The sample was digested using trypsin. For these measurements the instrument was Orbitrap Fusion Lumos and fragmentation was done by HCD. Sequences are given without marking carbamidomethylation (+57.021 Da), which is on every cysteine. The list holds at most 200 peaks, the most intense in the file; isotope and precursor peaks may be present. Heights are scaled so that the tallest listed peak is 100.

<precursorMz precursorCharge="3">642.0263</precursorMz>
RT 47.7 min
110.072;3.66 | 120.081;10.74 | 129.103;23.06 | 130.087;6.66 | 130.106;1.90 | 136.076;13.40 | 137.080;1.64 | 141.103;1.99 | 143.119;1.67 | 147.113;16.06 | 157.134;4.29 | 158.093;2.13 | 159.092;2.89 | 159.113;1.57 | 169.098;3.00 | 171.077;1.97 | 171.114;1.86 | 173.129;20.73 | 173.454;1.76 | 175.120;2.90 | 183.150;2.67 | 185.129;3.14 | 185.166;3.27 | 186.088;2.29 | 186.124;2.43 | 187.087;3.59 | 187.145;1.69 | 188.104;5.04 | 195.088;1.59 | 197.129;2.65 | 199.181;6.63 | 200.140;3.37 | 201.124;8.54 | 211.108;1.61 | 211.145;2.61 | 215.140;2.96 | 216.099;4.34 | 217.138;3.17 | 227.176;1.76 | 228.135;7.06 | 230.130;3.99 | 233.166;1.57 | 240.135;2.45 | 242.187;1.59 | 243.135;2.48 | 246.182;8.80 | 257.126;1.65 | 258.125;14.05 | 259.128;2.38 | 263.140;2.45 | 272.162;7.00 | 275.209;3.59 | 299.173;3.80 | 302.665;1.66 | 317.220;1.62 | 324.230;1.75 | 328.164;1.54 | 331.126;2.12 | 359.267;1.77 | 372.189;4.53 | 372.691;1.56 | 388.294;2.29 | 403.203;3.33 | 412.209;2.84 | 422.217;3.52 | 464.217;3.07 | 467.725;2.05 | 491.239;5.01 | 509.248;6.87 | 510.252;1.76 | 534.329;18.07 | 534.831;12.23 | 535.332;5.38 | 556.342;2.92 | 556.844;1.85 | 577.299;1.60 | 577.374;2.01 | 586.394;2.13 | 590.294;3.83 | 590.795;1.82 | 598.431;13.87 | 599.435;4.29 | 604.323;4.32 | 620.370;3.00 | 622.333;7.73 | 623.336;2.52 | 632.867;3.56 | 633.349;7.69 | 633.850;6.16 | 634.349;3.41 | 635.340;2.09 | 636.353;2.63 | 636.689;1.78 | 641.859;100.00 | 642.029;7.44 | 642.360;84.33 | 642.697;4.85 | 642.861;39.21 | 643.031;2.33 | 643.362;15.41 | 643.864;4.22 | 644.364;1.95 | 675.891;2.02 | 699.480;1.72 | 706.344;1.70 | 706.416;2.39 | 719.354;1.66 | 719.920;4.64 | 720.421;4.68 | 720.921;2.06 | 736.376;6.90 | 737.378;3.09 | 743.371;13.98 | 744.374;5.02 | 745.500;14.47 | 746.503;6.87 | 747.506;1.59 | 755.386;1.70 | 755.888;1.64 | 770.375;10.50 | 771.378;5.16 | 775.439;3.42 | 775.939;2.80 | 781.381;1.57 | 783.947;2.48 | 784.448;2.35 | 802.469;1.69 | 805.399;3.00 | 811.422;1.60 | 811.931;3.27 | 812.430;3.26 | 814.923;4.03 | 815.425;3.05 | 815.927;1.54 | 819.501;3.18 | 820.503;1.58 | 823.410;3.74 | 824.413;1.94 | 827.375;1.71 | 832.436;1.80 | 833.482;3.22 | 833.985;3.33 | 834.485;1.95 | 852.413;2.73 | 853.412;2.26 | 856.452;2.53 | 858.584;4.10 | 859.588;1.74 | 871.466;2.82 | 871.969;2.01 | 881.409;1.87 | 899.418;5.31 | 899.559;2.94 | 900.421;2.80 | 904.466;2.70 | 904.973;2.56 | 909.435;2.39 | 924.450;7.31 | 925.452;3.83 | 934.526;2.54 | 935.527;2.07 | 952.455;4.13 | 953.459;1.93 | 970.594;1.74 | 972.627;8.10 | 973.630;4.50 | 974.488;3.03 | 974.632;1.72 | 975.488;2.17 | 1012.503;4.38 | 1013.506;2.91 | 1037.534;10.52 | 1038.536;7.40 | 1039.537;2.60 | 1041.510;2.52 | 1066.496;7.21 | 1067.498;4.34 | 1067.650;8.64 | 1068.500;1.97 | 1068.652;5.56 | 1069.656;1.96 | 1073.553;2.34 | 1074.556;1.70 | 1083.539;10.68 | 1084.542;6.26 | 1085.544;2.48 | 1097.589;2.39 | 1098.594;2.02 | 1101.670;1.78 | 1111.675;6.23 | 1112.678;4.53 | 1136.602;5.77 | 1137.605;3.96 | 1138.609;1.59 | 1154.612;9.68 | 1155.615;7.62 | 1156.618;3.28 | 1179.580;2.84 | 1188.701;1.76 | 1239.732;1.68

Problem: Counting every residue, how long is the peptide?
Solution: 17 residues.

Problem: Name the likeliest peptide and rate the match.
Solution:
- HGNLSINSENIFPIIKK: firm, 99%

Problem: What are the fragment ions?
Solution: 110.072 -> imm. H, 120.081 -> imm. F, 129.103 -> y1-H2O, 130.087 -> y1-NH3, 130.106 -> y1-H2O iso1, 147.113 -> y1, 195.088 -> b2, 275.209 -> y2, 302.665 -> b6-H2O++, 324.230 -> int PII, 331.126 -> int NSE, 372.189 -> int GNLS, 388.294 -> y3, 403.203 -> b8-H2O++, 412.209 -> b8++, 422.217 -> b4, 467.725 -> b9-H2O++, 491.239 -> b5-H2O, 509.248 -> b5, 510.252 -> b5 iso1, 590.294 -> b11++, 590.795 -> b11++ iso1, 598.431 -> y5, 599.435 -> y5 iso1, 604.323 -> b6-H2O, 622.333 -> b6, 623.336 -> b6 iso1, 636.353 -> precursor-NH3+++, 636.689 -> precursor-NH3+++ iso1, 642.029 -> precursor+++, 719.354 -> b7-NH3, 736.376 -> b7, 737.378 -> b7 iso1, 745.500 -> y6, 746.503 -> y6 iso1, 747.506 -> y6 iso2, 805.399 -> b8-H2O, 823.410 -> b8, 824.413 -> b8 iso1, 858.584 -> y7, 859.588 -> y7 iso1, 952.455 -> b9, 953.459 -> b9 iso1, 972.627 -> y8, 973.630 -> y8 iso1, 974.632 -> y8 iso2, 1066.496 -> b10, 1067.498 -> b10 iso1, 1068.500 -> b10 iso2, 1101.670 -> y9, 1179.580 -> b11, 1188.701 -> y10
Likely also present: KGYDIEFALVK [z=2] - 186.124 -> b2, 246.182 -> y2, 359.267 -> y3, 464.217 -> b4, 577.299 -> b5, 577.374 -> y5, 706.344 -> b6, 706.416 -> y6, 819.501 -> y7, 853.412 -> b7, 924.450 -> b8, 934.526 -> y8, 1037.534 -> b9, 1097.589 -> y9, 1136.602 -> b10, 1154.612 -> y10